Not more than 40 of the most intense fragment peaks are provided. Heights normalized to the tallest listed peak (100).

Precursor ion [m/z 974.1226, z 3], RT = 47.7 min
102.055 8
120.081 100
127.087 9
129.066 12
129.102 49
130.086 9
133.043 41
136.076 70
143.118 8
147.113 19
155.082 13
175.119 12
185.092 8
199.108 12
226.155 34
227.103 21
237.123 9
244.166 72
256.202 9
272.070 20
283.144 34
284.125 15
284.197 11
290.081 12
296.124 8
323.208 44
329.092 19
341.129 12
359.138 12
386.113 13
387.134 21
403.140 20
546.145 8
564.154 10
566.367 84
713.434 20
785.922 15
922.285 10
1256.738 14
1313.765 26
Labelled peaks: 147.113: y1 +K, 244.166: y2 +P, 566.367: y5 +PPK, 713.434: y6 +F, 1256.738: y11, 1313.765: y12 +G, 290.081: b2 +EC(cam), 564.154: b5 +GGC(cam), 922.285: b8 +PTC(cam), 129.102: y1-H2O, 130.086: y1-NH3, 226.155: y2-H2O, 272.070: b2-H2O, 329.092: b3-H2O, 386.113: b4-H2O, 546.145: b5-H2O, 102.055: a1, 127.087: internal GP-CO, 155.082: internal GP, 185.092: internal PS, 199.108: internal PT, 227.103: internal PE, 323.208: internal PPK, 341.129: internal C(cam)PT-H2O, 359.138: internal C(cam)PT, 387.134: internal C(cam)PE, 120.081: F immonium, 133.043: C(cam) immonium
Possible peptides: {"EC(cam)GGC(cam)PTC(cam)PEC(cam)LSVGPSVFIFPPKPK": "90%"}
Precursor mass error: +1.1 ppm
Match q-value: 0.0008

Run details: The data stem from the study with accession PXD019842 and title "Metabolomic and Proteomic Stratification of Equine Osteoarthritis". The sample was obtained from Equus caballus. Synovial fluid treated with hyaluronidase and filtered; native or ProteoMiner-depleted; trypsin (plus Lys-C for depleted) digestion; nanoLC Q Exactive, 60, 90 or 120 min gradients. Recorded for this sample: material: synovial fluid; extract: native (no depletion). The digestion used trypsin. The spectra were recorded on Q Exactive.